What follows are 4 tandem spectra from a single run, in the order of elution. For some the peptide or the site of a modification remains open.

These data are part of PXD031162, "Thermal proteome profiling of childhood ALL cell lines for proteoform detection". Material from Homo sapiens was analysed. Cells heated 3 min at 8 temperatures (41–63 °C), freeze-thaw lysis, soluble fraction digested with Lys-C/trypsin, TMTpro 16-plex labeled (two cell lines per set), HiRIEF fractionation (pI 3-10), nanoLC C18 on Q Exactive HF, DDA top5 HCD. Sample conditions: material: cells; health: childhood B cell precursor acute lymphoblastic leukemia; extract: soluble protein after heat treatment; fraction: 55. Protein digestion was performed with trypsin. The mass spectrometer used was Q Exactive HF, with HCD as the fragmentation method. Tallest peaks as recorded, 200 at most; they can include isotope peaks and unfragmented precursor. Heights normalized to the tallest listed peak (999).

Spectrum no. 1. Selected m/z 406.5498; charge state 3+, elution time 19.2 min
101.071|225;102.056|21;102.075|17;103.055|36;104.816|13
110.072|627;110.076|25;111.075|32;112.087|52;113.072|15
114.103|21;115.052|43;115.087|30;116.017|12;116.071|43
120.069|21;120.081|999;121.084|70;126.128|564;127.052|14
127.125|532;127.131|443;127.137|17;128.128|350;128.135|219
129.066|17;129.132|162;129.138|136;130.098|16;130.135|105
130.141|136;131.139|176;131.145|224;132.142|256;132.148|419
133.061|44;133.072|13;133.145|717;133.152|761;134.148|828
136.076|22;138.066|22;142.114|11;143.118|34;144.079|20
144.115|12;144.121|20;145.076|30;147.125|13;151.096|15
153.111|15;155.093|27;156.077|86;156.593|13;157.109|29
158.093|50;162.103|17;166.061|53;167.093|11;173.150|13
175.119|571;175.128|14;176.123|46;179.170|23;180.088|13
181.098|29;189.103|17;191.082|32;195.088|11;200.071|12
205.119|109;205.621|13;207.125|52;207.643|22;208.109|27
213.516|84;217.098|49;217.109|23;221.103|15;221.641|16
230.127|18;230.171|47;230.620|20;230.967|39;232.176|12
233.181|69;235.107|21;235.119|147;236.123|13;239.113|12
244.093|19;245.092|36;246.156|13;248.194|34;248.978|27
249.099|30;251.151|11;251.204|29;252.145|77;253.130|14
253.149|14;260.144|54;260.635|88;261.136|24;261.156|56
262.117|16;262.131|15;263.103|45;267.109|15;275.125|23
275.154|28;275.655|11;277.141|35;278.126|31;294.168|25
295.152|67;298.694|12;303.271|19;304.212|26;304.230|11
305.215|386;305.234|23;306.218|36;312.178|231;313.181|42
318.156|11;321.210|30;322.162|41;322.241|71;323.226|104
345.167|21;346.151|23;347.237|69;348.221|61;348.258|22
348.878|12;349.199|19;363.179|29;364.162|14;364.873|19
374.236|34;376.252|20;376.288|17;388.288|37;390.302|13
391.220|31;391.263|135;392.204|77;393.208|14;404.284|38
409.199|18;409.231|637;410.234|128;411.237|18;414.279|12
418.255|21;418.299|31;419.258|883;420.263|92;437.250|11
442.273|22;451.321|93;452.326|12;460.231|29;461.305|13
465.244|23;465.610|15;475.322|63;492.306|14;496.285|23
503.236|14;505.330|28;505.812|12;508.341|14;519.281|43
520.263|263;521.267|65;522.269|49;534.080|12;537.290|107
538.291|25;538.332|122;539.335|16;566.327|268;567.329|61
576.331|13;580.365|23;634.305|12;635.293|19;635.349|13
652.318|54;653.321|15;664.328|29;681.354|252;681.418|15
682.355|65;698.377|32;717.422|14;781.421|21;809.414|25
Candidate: [+304.2071]-NFDQPHR, probability 99%
Organism: Homo sapiens
Matched peaks: 175.119 -> y1; 312.178 -> y2; 156.593 -> y2²⁺; 409.231 -> y3; 205.119 -> y3²⁺; 537.290 -> y4; 652.318 -> y5; 419.258 -> b1; 566.327 -> b2; 681.354 -> b3; 809.414 -> b4; 157.109 -> y1-H2O; 158.093 -> y1-NH3; 294.168 -> y2-H2O; 295.152 -> y2-NH3; 391.220 -> y3-H2O; 392.204 -> y3-NH3; 519.281 -> y4-H2O; 520.263 -> y4-NH3; 260.635 -> y4-NH3²⁺; 634.305 -> y5-H2O; 635.293 -> y5-NH3; 664.328 -> b3-NH3; 391.263 -> a1; 538.332 -> a2; 781.421 -> a4; 207.125 -> int PH-CO; 235.107 -> int FD-CO; 235.119 -> int PH; 244.093 -> int DQ; 263.103 -> int FD; 363.179 -> int QPH; 101.071 -> Q immonium; 110.072 -> H immonium; 112.087 -> R-NH3 immonium; 120.081 -> F immonium; 305.215 -> whole tag; 126.128 -> reporter; 127.125 -> reporter; 127.131 -> reporter; 127.137 -> reporter; 128.128 -> reporter; 128.135 -> reporter; 129.132 -> reporter; 129.138 -> reporter; 130.135 -> reporter; 130.141 -> reporter; 131.139 -> reporter; 131.145 -> reporter; 132.142 -> reporter; 132.148 -> reporter; 133.145 -> reporter; 133.152 -> reporter; 134.148 -> reporter; 102.075 -> Q immonium 13C; 111.075 -> H immonium 13C; 121.084 -> F immonium 13C; 176.123 -> y1 13C; 205.621 -> y3²⁺ 13C; 236.123 -> int PH 13C; 261.136 -> y4-NH3²⁺ 13C; 306.218 -> whole tag 13C; 313.181 -> y2 13C; 393.208 -> y3-NH3 13C; 410.234 -> y3 13C; 411.237 -> y3 13C2; 420.263 -> b1 13C; 521.267 -> y4-NH3 13C; 538.291 -> y4 13C; 539.335 -> a2 13C; 567.329 -> b2 13C; 653.321 -> y5 13C; 682.355 -> b3 13C

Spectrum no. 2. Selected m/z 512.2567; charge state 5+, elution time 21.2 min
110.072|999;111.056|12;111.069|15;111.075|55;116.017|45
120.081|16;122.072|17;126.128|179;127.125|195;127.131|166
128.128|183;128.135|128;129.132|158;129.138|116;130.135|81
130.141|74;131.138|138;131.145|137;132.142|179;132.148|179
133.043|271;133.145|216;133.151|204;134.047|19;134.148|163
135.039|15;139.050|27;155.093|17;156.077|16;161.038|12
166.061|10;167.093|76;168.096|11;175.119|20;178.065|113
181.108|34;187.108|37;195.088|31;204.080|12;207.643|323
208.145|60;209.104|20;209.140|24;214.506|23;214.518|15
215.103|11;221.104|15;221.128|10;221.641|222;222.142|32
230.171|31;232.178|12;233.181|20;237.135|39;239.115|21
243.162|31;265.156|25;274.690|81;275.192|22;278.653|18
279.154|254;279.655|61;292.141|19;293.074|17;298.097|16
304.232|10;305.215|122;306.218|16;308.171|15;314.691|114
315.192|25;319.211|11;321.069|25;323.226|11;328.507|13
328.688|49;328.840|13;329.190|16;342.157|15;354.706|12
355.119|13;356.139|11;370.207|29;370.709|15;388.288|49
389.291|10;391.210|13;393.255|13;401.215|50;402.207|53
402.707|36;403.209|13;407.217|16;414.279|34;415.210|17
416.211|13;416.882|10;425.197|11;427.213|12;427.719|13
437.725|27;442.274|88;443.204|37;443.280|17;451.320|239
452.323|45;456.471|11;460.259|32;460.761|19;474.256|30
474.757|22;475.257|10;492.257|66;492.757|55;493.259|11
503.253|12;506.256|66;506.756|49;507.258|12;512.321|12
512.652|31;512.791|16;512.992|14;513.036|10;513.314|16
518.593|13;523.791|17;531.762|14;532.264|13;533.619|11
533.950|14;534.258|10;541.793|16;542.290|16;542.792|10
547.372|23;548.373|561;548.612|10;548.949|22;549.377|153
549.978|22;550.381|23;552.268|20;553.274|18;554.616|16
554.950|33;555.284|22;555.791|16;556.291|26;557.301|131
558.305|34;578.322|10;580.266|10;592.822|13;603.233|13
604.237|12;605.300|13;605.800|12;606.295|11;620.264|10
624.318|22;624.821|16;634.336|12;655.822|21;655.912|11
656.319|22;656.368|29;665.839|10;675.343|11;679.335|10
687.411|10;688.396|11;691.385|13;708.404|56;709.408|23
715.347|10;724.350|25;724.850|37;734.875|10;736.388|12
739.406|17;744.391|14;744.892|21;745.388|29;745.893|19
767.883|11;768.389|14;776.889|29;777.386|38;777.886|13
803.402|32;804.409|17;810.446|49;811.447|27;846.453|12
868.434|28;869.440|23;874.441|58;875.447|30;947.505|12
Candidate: [+304.2071]-HDVM[+15.9949]AHVHTFGHC[+57.0215]C[+57.0215]PK[+304.2071], probability 99%
Organism: Homo sapiens
Matched peaks: 451.320 -> y1; 548.373 -> y2; 274.690 -> y2²⁺; 708.404 -> y3; 354.706 -> y3²⁺; 868.434 -> y4; 503.253 -> y5²⁺; 531.762 -> y6²⁺; 605.300 -> y7²⁺; 655.822 -> y8²⁺; 724.350 -> y9²⁺; 442.274 -> b1; 221.641 -> b1²⁺; 557.301 -> b2; 279.154 -> b2²⁺; 656.368 -> b3; 328.688 -> b3²⁺; 803.402 -> b4; 402.207 -> b4²⁺; 874.441 -> b5; 437.725 -> b5²⁺; 506.256 -> b6²⁺; 624.318 -> b8²⁺; 776.889 -> b11²⁺; 715.347 -> y9-H2O²⁺; 739.406 -> b4-CH4SO; 810.446 -> b5-CH4SO; 947.505 -> b6-CH4SO; 665.839 -> b9-H2O²⁺; 767.883 -> b11-H2O²⁺; 414.279 -> a1; 846.453 -> a5; 167.093 -> int GH-CO; 181.108 -> int AH-CO; 187.108 -> int DV-CO; 195.088 -> int GH; 209.104 -> int AH; 209.140 -> int HV-CO; 215.103 -> int DV; 221.104 -> int HT-H2O; 237.135 -> int HV; 239.115 -> int HT; 293.074 -> int C[+57.0215]C[+57.0215]-CO; 298.097 -> int HC[+57.0215]; 308.171 -> int AHV; 321.069 -> int C[+57.0215]C[+57.0215]; 342.157 -> int FGH; 355.119 -> int GHC[+57.0215]; 356.139 -> int M[+15.9949]AH; 443.204 -> int HTFG; 110.072 -> H immonium; 120.081 -> F immonium; 133.043 -> C(cam) immonium; 305.215 -> whole tag; 126.128 -> reporter; 127.125 -> reporter; 127.131 -> reporter; 128.128 -> reporter; 128.135 -> reporter; 129.132 -> reporter; 129.138 -> reporter; 130.135 -> reporter; 130.141 -> reporter; 131.138 -> reporter; 131.145 -> reporter; 132.142 -> reporter; 132.148 -> reporter; 133.145 -> reporter; 133.151 -> reporter; 134.148 -> reporter; 111.075 -> H immonium 13C; 134.047 -> C(cam) immonium 13C; 168.096 -> int GH-CO 13C; 222.142 -> b1²⁺ 13C; 275.192 -> y2²⁺ 13C; 279.655 -> b2²⁺ 13C; 306.218 -> whole tag 13C; 329.190 -> b3²⁺ 13C; 402.707 -> b4²⁺ 13C; 403.209 -> b4²⁺ 13C2; 443.280 -> b1 13C; 452.323 -> y1 13C; 506.756 -> b6²⁺ 13C; 507.258 -> b6²⁺ 13C2; 532.264 -> y6²⁺ 13C; 549.377 -> y2 13C; 550.381 -> y2 13C2; 558.305 -> b2 13C; 605.800 -> y7²⁺ 13C; 624.821 -> b8²⁺ 13C; 656.319 -> y8²⁺ 13C; 709.408 -> y3 13C; 724.850 -> y9²⁺ 13C; 768.389 -> b11-H2O²⁺ 13C; 777.386 -> b11²⁺ 13C; 777.886 -> b11²⁺ 13C2; 804.409 -> b4 13C; 811.447 -> b5-CH4SO 13C; 869.440 -> y4 13C; 875.447 -> b5 13C

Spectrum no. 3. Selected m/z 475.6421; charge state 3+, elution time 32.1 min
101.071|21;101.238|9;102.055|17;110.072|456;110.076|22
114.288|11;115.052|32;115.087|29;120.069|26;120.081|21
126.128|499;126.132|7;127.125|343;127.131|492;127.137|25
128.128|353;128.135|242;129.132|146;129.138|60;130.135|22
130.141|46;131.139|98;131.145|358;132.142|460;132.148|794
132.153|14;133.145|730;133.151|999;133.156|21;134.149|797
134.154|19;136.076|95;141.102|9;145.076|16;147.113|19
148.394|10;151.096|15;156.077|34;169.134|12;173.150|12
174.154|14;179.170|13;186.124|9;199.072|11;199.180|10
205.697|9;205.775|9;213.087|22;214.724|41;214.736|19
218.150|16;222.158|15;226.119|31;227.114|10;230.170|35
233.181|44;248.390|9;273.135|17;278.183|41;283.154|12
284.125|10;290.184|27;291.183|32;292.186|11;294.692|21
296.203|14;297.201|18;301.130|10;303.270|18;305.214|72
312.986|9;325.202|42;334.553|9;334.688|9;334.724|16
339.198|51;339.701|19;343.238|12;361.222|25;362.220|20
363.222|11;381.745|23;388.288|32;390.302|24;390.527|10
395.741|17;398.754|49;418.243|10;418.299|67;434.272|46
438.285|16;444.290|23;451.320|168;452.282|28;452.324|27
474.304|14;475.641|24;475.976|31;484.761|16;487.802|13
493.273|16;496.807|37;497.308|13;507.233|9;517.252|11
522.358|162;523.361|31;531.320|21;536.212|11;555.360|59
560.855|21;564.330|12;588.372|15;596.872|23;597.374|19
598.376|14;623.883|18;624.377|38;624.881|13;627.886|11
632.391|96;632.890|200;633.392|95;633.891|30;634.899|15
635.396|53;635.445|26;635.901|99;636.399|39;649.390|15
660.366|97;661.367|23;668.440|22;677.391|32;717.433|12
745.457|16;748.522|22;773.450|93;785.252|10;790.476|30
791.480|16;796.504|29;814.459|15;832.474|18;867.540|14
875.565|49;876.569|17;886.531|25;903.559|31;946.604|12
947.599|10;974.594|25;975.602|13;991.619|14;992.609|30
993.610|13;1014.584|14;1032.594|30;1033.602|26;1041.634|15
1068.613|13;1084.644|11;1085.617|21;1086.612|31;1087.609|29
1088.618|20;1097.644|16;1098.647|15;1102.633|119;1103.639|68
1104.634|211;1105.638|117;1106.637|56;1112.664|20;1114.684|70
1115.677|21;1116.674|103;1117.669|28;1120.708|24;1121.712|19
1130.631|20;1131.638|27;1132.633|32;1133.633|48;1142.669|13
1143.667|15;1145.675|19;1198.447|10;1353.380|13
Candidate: [+304.2071]-RSELIAK[+304.2071], probability 60%
Matched peaks: 451.320 -> y1; 522.358 -> y2; 635.445 -> y3; 748.522 -> y4; 677.391 -> b3; 339.198 -> b3²⁺; 790.476 -> b4; 395.741 -> b4²⁺; 903.559 -> b5; 452.282 -> b5²⁺; 974.594 -> b6; 487.802 -> b6²⁺; 531.320 -> b2-NH3; 660.366 -> b3-NH3; 773.450 -> b4-NH3; 886.531 -> b5-NH3; 649.390 -> a3; 875.565 -> a5; 946.604 -> a6; 475.641 -> precursor³⁺; 102.055 -> E immonium; 305.214 -> whole tag; 126.128 -> reporter; 126.132 -> reporter; 127.125 -> reporter; 127.131 -> reporter; 127.137 -> reporter; 128.128 -> reporter; 128.135 -> reporter; 129.132 -> reporter; 129.138 -> reporter; 130.135 -> reporter; 130.141 -> reporter; 131.139 -> reporter; 131.145 -> reporter; 132.142 -> reporter; 132.148 -> reporter; 132.153 -> reporter; 133.145 -> reporter; 133.151 -> reporter; 133.156 -> reporter; 134.149 -> reporter; 134.154 -> reporter; 339.701 -> b3²⁺ 13C; 452.324 -> y1 13C; 475.976 -> precursor³⁺ 13C; 523.361 -> y2 13C; 661.367 -> b3-NH3 13C; 791.480 -> b4 13C; 876.569 -> a5 13C; 947.599 -> a6 13C; 975.602 -> b6 13C

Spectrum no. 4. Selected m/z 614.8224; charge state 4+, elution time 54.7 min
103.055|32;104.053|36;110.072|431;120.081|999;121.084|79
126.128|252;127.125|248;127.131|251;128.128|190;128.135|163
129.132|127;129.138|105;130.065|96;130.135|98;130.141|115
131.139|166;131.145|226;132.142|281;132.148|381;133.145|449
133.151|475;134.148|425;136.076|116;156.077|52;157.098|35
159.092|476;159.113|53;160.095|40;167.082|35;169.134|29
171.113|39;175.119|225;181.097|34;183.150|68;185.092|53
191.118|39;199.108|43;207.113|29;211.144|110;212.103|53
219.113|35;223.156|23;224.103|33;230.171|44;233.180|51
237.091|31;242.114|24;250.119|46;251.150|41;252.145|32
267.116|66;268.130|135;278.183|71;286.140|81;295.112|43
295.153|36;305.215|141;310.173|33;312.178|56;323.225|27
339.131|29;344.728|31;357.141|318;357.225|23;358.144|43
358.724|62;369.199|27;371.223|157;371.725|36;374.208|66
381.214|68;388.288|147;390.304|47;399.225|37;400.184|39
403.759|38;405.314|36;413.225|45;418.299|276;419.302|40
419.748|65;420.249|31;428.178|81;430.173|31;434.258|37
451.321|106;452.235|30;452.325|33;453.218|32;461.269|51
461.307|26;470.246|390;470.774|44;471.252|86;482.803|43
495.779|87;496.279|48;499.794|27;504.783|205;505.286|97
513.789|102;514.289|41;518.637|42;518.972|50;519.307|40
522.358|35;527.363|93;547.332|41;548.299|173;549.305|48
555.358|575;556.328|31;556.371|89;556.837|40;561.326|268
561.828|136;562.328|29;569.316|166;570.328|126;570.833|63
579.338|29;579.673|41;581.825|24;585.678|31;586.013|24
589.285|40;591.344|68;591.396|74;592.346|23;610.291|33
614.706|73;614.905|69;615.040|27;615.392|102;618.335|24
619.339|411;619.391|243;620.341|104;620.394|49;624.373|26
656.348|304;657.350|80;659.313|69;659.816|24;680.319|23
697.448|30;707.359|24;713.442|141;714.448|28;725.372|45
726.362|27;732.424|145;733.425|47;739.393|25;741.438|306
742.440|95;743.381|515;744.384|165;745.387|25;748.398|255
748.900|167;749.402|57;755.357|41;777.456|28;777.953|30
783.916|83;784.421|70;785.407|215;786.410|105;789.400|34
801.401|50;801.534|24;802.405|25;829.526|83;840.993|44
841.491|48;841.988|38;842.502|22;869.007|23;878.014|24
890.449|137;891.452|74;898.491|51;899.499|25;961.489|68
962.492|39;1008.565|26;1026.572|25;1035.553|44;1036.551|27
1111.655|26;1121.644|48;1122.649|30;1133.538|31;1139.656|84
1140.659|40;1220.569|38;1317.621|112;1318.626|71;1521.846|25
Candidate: [+304.2071]-LHWPTSLPSGDAFSSVGTHR, probability 99%
Organism: Homo sapiens
Matched peaks: 175.119 -> y1; 312.178 -> y2; 413.225 -> y3; 470.246 -> y4; 569.316 -> y5; 656.348 -> y6; 743.381 -> y7; 890.449 -> y8; 961.489 -> y9; 1133.538 -> y11; 1220.569 -> y12; 1317.621 -> y13; 659.313 -> y13²⁺; 418.299 -> b1; 555.358 -> b2; 278.183 -> b2²⁺; 741.438 -> b3; 371.223 -> b3²⁺; 419.748 -> b4²⁺; 1026.572 -> b6; 513.789 -> b6²⁺; 1139.656 -> b7; 570.328 -> b7²⁺; 748.398 -> b11²⁺; 783.916 -> b12²⁺; 295.153 -> y2-NH3; 452.235 -> y4-H2O; 453.218 -> y4-NH3; 725.372 -> y7-H2O; 461.269 -> b5-H2O²⁺; 1008.565 -> b6-H2O; 504.783 -> b6-H2O²⁺; 1121.644 -> b7-H2O; 561.326 -> b7-H2O²⁺; 739.393 -> b11-H2O²⁺; 390.304 -> a1; 527.363 -> a2; 713.442 -> a3; 1111.655 -> a7; 157.098 -> int VG; 167.082 -> int PS-H2O; 171.113 -> int PT-CO; 181.097 -> int PT-H2O; 183.150 -> int LP-CO; 185.092 -> int PS; 191.118 -> int AF-CO; 199.108 -> int PT; 211.144 -> int LP; 219.113 -> int AF; 224.103 -> int PSG-H2O; 242.114 -> int PSG; 268.130 -> int PTS-H2O; 286.140 -> int PTS; 357.141 -> int PSGD; 399.225 -> int PTSL; 428.178 -> int PSGDA; 496.279 -> int PTSLP; 110.072 -> H immonium; 120.081 -> F immonium; 159.092 -> W immonium; 305.215 -> whole tag; 126.128 -> reporter; 127.125 -> reporter; 127.131 -> reporter; 128.128 -> reporter; 128.135 -> reporter; 129.132 -> reporter; 129.138 -> reporter; 130.135 -> reporter; 130.141 -> reporter; 131.139 -> reporter; 131.145 -> reporter; 132.142 -> reporter; 132.148 -> reporter; 133.145 -> reporter; 133.151 -> reporter; 134.148 -> reporter; 121.084 -> F immonium 13C; 160.095 -> W immonium 13C; 358.144 -> int PSGD 13C; 371.725 -> b3²⁺ 13C; 419.302 -> b1 13C; 420.249 -> b4²⁺ 13C; 471.252 -> y4 13C; 505.286 -> b6-H2O²⁺ 13C; 514.289 -> b6²⁺ 13C; 561.828 -> b7-H2O²⁺ 13C; 562.328 -> b7-H2O²⁺ 13C2; 570.833 -> b7²⁺ 13C; 657.350 -> y6 13C; 659.816 -> y13²⁺ 13C; 714.448 -> a3 13C; 742.440 -> b3 13C; 744.384 -> y7 13C; 745.387 -> y7 13C2; 748.900 -> b11²⁺ 13C; 749.402 -> b11²⁺ 13C2; 784.421 -> b12²⁺ 13C; 891.452 -> y8 13C; 962.492 -> y9 13C; 1122.649 -> b7-H2O 13C; 1140.659 -> b7 13C; 1318.626 -> y13 13C